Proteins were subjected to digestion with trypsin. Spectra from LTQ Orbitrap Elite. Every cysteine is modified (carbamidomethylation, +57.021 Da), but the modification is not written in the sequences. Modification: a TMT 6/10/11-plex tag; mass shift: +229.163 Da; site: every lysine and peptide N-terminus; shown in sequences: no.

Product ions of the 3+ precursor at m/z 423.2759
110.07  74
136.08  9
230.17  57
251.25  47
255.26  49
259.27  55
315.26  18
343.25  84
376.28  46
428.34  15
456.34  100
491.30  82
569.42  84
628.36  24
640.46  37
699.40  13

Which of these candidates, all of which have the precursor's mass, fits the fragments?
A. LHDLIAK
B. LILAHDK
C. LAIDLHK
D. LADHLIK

B (LILAHDK). b and y ion matches: 2 for A, 8 for B, 2 for C and 2 for D.

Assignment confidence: 99%
Marked peaks:
imm. H: 110.07
cleaved tag: 230.17
a1: 315.26
b1: 343.25
y1: 376.28
a2: 428.34
b2: 456.34
y2: 491.30
b3: 569.42
y3: 628.36
b4: 640.46
y4: 699.40